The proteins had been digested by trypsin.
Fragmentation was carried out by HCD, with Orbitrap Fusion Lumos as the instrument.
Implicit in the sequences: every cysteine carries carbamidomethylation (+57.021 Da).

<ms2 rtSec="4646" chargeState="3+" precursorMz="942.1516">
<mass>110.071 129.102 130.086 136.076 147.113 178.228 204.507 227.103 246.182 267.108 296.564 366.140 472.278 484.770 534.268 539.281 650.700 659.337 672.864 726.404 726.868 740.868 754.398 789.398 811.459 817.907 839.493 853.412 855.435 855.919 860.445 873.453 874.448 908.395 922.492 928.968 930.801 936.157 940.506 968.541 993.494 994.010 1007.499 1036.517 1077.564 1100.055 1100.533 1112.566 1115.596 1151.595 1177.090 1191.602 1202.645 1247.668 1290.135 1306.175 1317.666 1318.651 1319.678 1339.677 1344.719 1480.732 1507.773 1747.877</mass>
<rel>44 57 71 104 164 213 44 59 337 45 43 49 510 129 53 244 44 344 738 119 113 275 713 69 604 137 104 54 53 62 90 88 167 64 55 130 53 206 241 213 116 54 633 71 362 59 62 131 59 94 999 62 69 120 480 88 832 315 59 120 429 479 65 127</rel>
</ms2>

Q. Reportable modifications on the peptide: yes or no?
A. No reportable modification.

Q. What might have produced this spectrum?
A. GRHLYVLEFSDYPGIHEPLEPEVK
Confidence: 99%
Lower-ranked matches: none found

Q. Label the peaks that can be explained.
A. immonium H 110.071 | y1-18 129.102 | y1-17 130.086 | immonium Y 136.076 | y1 147.113 | internal-EP 227.103 | y2 246.182 | internal-HE 267.108 | y4 472.278 | b8^2+ 484.770 | internal-PGIHE 534.268 | y9^2+ 539.281 | b11^2+ 659.337 | y12^2+ 672.864 | b6 726.404 | b12^2+ 740.868 | y13^2+ 754.398 | b13^2+ 789.398 | y7 811.459 | b14^2+ 817.907 | b7 839.493 | y15^2+ 855.435 | b15^2+ 874.448 | y8-18 922.492 | y16^2+ 928.968 | precursor-18^3+ 936.157 | y8 940.506 | b8 968.541 | y17^2+ 993.494 | b17^2+ 1007.499 | y9 1077.564 | b19^2+ 1112.566 | b9 1115.596 | b20^2+ 1177.090 | b10 1202.645 | y11 1247.668 | b22^2+ 1290.135 | y22^2+ 1306.175 | b11 1317.666 | b23^2+ 1339.677 | y12 1344.719 | b12 1480.732 | y13 1507.773 | b15 1747.877